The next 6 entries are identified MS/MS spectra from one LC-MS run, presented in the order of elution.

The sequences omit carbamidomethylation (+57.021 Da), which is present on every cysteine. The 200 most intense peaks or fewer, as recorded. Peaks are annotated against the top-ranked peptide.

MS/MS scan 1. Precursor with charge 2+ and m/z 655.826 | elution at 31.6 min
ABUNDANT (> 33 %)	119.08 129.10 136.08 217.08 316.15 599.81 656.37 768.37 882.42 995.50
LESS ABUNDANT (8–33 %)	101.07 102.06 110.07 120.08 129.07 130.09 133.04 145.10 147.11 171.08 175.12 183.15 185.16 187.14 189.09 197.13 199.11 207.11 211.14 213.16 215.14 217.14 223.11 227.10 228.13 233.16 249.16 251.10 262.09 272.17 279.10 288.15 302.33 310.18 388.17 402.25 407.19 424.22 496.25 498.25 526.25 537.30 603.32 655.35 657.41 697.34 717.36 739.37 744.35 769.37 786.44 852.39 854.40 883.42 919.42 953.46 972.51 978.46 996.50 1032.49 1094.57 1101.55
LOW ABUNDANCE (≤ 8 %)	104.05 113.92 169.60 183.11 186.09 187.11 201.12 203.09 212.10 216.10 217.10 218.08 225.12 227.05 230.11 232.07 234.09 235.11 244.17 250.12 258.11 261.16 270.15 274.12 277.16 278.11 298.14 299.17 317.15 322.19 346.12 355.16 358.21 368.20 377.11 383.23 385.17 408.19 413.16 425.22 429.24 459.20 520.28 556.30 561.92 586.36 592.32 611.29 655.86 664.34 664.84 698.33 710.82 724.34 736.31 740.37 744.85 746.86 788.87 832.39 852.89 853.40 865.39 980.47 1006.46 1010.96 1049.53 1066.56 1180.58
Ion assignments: y1-18 = 129.10 | y1-17 = 130.09 | imm. C(cam) = 133.04 | imm. Y = 136.08 | y1 = 147.11 | a2 = 189.09 | b2 = 217.08 | b2 13C = 218.08 | a3 = 288.15 | b3-18 = 298.14 | LNA internal = 299.17 | y2 = 310.18 | b3 = 316.15 | b3 13C = 317.15 | NAC internal = 346.12 | CIN internal = 388.17 | y3-17 = 407.19 | y3-17 13C = 408.19 | y3 = 424.22 | y3 13C = 425.22 | b4 = 429.24 | LNAC internal = 459.20 | y8^2 = 498.25 | y4-17 = 520.28 | b5-17 = 526.25 | y4 = 537.30 | y5 = 697.34 | y5 13C = 698.33 | y6 = 768.37 | y6 13C = 769.37 | y7-17 = 865.39 | y7 = 882.42 | y7 13C = 883.42 | y8-17 = 978.46 | y8 = 995.50 | y8 13C = 996.50 | y9 = 1094.57
Candidate: TDVLNACINYK (0.99)
Mods: only the fixed ones
Molecular formula: C56H91N15O19S
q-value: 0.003
Precursor neutral mass: 1309.637 Da
Peptide ends: one end was not made by the enzyme
Stretches of unproven order: T1-D2

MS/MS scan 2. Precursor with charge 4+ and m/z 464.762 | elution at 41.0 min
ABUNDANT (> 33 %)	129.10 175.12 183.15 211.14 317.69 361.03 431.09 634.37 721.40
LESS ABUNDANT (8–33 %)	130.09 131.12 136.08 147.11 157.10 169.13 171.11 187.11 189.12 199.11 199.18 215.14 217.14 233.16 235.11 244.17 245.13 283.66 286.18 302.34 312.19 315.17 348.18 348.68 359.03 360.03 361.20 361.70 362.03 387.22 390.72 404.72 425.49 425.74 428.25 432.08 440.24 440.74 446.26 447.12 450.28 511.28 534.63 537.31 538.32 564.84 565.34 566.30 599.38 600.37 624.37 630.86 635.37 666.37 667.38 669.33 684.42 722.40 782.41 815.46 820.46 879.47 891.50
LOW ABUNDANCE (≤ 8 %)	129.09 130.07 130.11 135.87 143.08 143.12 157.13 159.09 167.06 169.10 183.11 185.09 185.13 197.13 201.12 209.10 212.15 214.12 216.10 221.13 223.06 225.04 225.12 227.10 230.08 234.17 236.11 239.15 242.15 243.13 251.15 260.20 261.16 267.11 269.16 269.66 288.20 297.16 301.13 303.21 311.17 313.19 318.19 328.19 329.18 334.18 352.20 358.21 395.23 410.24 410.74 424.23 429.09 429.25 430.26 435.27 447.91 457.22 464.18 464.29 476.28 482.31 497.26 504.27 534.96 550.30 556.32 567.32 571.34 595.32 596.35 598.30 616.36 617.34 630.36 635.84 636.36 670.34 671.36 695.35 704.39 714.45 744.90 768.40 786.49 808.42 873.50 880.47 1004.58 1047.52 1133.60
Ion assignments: a2 = 129.10 | a2 13C = 130.11 | b2 = 157.10 | y1 = 175.12 | y4^2 = 269.16 | y4^2 13C = 269.66 | y2 = 303.21 | y5^2 = 317.69 | y5^2 13C = 318.19 | y6-18^2 = 352.20 | PLF internal = 358.21 | y6^2 = 361.20 | y6^2 13C = 361.70 | y11^3 = 424.23 | y15^4 = 425.49 | y15^4 13C = 425.74 | PLFA internal = 429.25 | PLFA internal 13C = 430.26 | y8^2 = 446.26 | y12^3 = 447.91 | y3 = 450.28 | y14^3 = 534.63 | y14^3 13C = 534.96 | y4 = 537.31 | y4 13C = 538.32 | y10^2 = 567.32 | y5-18 = 616.36 | y5-17 = 617.34 | y5 = 634.37 | y5 13C = 635.37 | y11^2 = 635.84 | y12^2 = 671.36 | PLFAHE internal = 695.35 | b7-18 = 704.39 | y6 = 721.40 | y6 13C = 722.40 | y13^2 = 744.90 | y7 = 820.46 | y8-18 = 873.50 | y8 = 891.50 | y9 = 1004.58
Candidate: GVPLFAHELAVSPSFKR isolated at M+1 (0.99)
Mods: none
Molecular formula: C87H135N23O22
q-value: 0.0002
Precursor neutral mass: 1855.019 Da (M+1 peak)
Stretches of unproven order: G1-V2

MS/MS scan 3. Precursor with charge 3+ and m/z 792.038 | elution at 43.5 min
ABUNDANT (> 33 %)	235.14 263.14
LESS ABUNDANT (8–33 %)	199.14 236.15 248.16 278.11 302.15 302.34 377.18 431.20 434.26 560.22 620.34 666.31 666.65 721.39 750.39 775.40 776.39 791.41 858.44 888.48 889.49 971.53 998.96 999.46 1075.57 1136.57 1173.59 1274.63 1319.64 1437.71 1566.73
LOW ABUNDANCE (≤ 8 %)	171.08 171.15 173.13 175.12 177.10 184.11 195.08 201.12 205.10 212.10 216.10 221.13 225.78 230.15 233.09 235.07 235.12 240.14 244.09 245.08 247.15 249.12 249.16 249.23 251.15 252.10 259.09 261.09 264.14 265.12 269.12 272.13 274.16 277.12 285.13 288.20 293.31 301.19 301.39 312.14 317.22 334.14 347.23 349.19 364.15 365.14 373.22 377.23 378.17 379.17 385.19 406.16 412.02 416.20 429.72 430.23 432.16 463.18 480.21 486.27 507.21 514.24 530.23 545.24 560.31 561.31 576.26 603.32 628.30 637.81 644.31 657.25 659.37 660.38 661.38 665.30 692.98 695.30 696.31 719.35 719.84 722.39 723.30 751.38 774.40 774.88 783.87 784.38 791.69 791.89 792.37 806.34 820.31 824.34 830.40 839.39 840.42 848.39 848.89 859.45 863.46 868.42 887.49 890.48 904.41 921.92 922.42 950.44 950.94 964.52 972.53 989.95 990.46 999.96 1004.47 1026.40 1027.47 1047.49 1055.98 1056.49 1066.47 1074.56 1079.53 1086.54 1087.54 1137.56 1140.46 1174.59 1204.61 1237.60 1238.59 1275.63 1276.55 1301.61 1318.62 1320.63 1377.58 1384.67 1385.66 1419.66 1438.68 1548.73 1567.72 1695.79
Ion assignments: VT-28 internal = 173.13 | GF-28 internal = 177.10 | NP-28 internal = 184.11 | VT internal = 201.12 | GF internal = 205.10 | NP internal = 212.10 | y2-18 = 230.15 | a2 = 235.14 | a2 13C = 236.15 | y2 = 248.16 | FE-28 internal = 249.12 | y2 13C = 249.16 | IH internal = 251.15 | EE internal = 259.09 | b2 = 263.14 | b2 13C = 264.14 | YT internal = 265.12 | NPG internal = 269.12 | FE internal = 277.12 | YN internal = 278.11 | PGF internal = 302.15 | GFE internal = 334.14 | y3 = 347.23 | a3 = 349.19 | b3 = 377.18 | FEE internal = 406.16 | y7^2 = 429.72 | y7^2 13C = 430.23 | y4 = 434.26 | GFEE internal = 463.18 | y8^2 = 486.27 | b5-17 = 514.24 | y5-17 = 603.32 | y5 = 620.34 | y11^2 = 637.81 | y17^3 = 666.31 | y17^3 13C = 666.65 | y12^2 = 719.35 | y12^2 13C = 719.84 | y6 = 721.39 | y6 13C = 722.39 | PGFEEY internal = 723.30 | y13-18^2 = 774.88 | y13^2 = 783.87 | y13^2 13C = 784.38 | y14-18^2 = 839.39 | y7-18 = 840.42 | y14^2 = 848.39 | y14^2 13C = 848.89 | y7 = 858.44 | y7 13C = 859.45 | y15^2 = 921.92 | y15^2 13C = 922.42 | y16^2 = 950.44 | y16^2 13C = 950.94 | y8 = 971.53 | y17-18^2 = 989.95 | y17-17^2 = 990.46 | y17^2 = 998.96 | y17^2 13C = 999.46 | y17^2 13C2 = 999.96 | y18-17^2 = 1047.49 | y18^2 = 1055.98 | y18^2 13C = 1056.49 | y9 = 1086.54 | y9 13C = 1087.54 | y10 = 1173.59 | y10 13C = 1174.59 | y11 = 1274.63 | y11 13C = 1275.63 | y12-18 = 1419.66 | y12 = 1437.71 | y13-18 = 1548.73 | y13 = 1566.73 | y14 = 1695.79
Candidate: VYNPGFEEYTSDIHTWSVTK isolated at M+1 (0.98)
Mods: none
Molecular formula: C109H153N25O35
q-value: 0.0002
Precursor neutral mass: 2373.092 Da (M+1 peak)
Stretches of unproven order: V1-Y2, T19-K20

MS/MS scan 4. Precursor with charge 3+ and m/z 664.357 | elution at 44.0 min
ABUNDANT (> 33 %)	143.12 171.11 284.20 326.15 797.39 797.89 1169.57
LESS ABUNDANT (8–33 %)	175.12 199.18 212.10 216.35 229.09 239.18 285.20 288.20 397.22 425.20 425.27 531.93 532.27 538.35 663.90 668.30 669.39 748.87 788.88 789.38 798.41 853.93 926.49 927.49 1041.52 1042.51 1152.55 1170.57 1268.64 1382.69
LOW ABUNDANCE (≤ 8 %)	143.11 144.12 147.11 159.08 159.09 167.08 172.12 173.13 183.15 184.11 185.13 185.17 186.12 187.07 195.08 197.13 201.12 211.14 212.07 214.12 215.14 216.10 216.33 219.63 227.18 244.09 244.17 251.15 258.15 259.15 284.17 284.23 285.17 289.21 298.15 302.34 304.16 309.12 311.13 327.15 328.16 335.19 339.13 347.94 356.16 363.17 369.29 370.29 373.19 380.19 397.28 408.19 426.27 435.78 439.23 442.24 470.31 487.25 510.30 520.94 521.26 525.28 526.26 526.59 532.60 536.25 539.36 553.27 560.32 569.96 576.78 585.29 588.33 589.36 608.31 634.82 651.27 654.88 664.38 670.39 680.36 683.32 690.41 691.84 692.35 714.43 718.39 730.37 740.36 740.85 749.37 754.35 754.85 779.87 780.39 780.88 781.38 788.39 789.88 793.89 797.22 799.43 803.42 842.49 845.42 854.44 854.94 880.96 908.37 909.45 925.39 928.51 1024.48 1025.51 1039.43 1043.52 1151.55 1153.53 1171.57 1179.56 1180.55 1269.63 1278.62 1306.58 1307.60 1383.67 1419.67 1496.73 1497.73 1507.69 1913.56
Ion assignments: a2 = 143.12 | a2 13C = 144.12 | b2 = 171.11 | b2 13C = 172.12 | y1 = 175.12 | LP-28 internal = 183.15 | PN-28 internal = 184.11 | NV-28 internal = 186.12 | LL-28 internal = 199.18 | LP internal = 211.14 | PN internal = 212.10 | NV internal = 214.12 | QD-28 internal = 216.10 | LL internal = 227.18 | NN internal = 229.09 | QD internal = 244.09 | LH internal = 251.15 | b3 = 284.20 | b3 13C = 285.20 | y2 = 288.20 | y2 13C = 289.21 | PNN internal = 326.15 | PNN internal 13C = 327.15 | NNV internal = 328.16 | y5^2 = 335.19 | a4 = 369.29 | a4 13C = 370.29 | b4 = 397.28 | y3 = 425.27 | LPNN internal = 439.23 | y8^2 = 521.26 | y4 = 538.35 | y4 13C = 539.36 | PNNVQ internal = 553.27 | y9-17^2 = 576.78 | y9^2 = 585.29 | y10^2 = 634.82 | PNNVQD internal = 668.30 | y5 = 669.39 | y11-17^2 = 683.32 | y11^2 = 691.84 | y11^2 13C = 692.35 | y12-17^2 = 740.36 | y12^2 = 748.87 | y12^2 13C = 749.37 | y13-18^2 = 788.39 | y13-17^2 = 788.88 | y13-17^2 13C = 789.38 | y13-17^2 13C2 = 789.88 | y13^2 = 797.39 | y13^2 13C = 797.89 | y14-17^2 = 845.42 | y14^2 = 853.93 | y14^2 13C = 854.44 | y14^2 13C2 = 854.94 | y7-17 = 909.45 | y7 = 926.49 | y7 13C = 927.49 | y8-17 = 1024.48 | y8 = 1041.52 | y8 13C = 1042.51 | y8 13C2 = 1043.52 | y9-18 = 1151.55 | y9-17 = 1152.55 | y9 = 1169.57 | y9 13C = 1170.57 | y9 13C2 = 1171.57 | y10 = 1268.64 | y11 = 1382.69 | y12 = 1496.73 | y12 13C = 1497.73
Candidate: GLLLPNNVQDQEMLHIR isolated at M+1 (0.99)
Mods: none
Molecular formula: C86H144N26O26S
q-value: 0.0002
Precursor neutral mass: 1990.049 Da (M+1 peak)
Stretches of unproven order: G1-L2, Q11-E12

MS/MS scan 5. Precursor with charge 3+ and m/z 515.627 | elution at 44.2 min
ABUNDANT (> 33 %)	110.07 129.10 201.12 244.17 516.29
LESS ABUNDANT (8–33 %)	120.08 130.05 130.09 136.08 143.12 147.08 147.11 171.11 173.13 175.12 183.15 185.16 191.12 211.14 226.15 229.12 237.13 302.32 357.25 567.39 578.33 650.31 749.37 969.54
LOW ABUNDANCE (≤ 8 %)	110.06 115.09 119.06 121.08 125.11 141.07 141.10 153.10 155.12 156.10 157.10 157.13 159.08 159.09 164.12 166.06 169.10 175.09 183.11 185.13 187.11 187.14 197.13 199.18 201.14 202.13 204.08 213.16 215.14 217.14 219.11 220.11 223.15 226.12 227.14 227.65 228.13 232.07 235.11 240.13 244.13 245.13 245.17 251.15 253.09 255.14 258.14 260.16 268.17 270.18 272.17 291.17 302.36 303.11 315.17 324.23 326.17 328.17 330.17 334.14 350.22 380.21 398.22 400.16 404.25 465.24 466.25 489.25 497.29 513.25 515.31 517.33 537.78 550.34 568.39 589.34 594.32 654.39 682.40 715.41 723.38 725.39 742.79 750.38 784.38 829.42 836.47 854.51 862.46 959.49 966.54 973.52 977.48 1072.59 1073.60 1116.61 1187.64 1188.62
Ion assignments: imm. H = 110.07 | imm. F = 120.08 | imm. F 13C = 121.08 | y1-18 = 129.10 | y1-17 = 130.09 | y1 = 147.11 | PI-28 internal = 183.15 | IV-28 internal = 185.16 | a2 = 201.12 | a2 13C = 202.13 | PI internal = 211.14 | IV internal = 213.16 | HL-28 internal = 223.15 | y2-18 = 226.15 | y2-17 = 227.14 | b2 = 229.12 | VH internal = 237.13 | y2 = 244.17 | y2 13C = 245.17 | HL internal = 251.15 | HD internal = 253.09 | PII internal = 324.23 | DPI internal = 326.17 | IVH internal = 350.22 | y3 = 357.25 | HLF internal = 398.22 | FHD internal = 400.16 | b4 = 465.24 | b8^2 = 489.25 | VHLF internal = 497.29 | b9^2 = 537.78 | a5 = 550.34 | y5 = 567.39 | y5 13C = 568.39 | b5 = 578.33 | b10^2 = 594.32 | y6 = 682.40 | b6 = 725.39 | b7 = 862.46 | y8 = 966.54 | b8 = 977.48 | b10 = 1187.64
Candidate: DIVHLFHDPIIPK isolated at M+1 (0.99)
Mods: none
Molecular formula: C74H114N18O18
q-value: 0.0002
Precursor neutral mass: 1543.859 Da (M+1 peak)
Stretches of unproven order: D1-I2, V3-H4

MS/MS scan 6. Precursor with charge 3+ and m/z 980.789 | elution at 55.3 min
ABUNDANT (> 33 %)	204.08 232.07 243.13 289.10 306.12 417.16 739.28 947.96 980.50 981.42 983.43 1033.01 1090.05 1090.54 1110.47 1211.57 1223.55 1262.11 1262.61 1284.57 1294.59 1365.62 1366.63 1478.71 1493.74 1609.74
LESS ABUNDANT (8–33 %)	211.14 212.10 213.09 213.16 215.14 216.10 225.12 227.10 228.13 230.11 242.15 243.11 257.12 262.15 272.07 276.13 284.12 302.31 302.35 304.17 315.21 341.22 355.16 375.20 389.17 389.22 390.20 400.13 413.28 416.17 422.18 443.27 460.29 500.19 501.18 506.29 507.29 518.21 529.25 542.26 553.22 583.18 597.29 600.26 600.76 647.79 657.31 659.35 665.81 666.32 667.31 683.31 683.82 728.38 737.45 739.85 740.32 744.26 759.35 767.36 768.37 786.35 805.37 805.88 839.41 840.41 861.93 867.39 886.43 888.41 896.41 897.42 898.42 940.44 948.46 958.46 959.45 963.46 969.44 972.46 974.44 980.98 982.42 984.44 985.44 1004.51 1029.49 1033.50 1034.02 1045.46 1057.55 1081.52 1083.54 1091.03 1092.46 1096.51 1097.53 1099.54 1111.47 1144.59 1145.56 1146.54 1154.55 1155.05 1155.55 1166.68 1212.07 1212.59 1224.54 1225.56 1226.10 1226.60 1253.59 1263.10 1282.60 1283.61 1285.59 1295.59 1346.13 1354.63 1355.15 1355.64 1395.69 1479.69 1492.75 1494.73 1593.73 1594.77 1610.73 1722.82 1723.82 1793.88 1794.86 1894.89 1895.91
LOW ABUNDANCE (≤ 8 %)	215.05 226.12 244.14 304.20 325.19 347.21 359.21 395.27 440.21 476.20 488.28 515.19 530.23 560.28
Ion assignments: a2 = 204.08 | QT-18 internal = 212.10 | LT internal = 215.14 | TN internal = 216.10 | LE-18 internal = 225.12 | QT internal = 230.11 | b2 = 232.07 | LE internal = 243.13 | LE internal 13C = 244.14 | AGQ internal = 257.12 | y2 = 262.15 | b3 = 289.10 | b4-17 = 400.13 | b4 = 417.16 | y3 = 422.18 | b5-18 = 500.19 | b5-17 = 501.18 | b5 = 518.21 | y4 = 553.22 | y11^2 = 647.79 | y12^2 = 683.31 | y12^2 13C = 683.82 | y6 = 739.28 | y13^2 = 739.85 | b7-17 = 744.26 | y14^2 = 805.37 | y14^2 13C = 805.88 | y15^2 = 861.93 | y7 = 867.39 | y16^2 = 897.42 | y17^2 = 947.96 | y17^2 13C = 948.46 | prec-18^3 = 974.44 | y18^2 = 1004.51 | y19^2 = 1033.01 | b10 = 1045.46 | y20-17^2 = 1081.52 | y20^2 = 1090.05 | y9-18 = 1092.46 | y9 = 1110.47 | y9 13C = 1111.47 | y21-18^2 = 1145.56 | y21^2 = 1154.55 | y21^2 13C = 1155.05 | y21^2 13C2 = 1155.55 | y22^2 = 1211.57 | y22^2 13C = 1212.07 | y10 = 1223.55 | y23-17^2 = 1253.59 | y23^2 = 1262.11 | y23^2 13C = 1262.61 | y23^2 13C2 = 1263.10 | y11 = 1294.59 | y11 13C = 1295.59 | y25-17^2 = 1346.13 | y25^2 = 1354.63 | y12 = 1365.62 | y12 13C = 1366.63 | y13 = 1478.71 | y14 = 1609.74 | y14 13C = 1610.73 | y15 = 1722.82 | y15 13C = 1723.82 | y16 = 1793.88 | y17 = 1894.89 | y17 13C = 1895.91
Candidate: CAGQTNENGLTALMIAALENKGEMCSR isolated at M+1 (0.99)
Mods: only the fixed ones
Molecular formula: C117H199N37O43S4
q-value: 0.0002
Precursor neutral mass: 2939.345 Da (M+1 peak)
Stretches of unproven order: C1-A2, E19-N20, G22-E23, S26-R27

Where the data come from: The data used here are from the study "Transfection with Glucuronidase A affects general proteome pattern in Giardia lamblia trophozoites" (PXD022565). The biological source of the sample is Giardia duodenalis assemblage B. Sample details: strain: WBC6; material: trophozoites; genotype: wild type (untransfected); medium: modified TYI-S-33. Enzyme used for proteolysis: trypsin. The peptide ions were fragmented by HCD; the mass spectrometer was Q Exactive HF.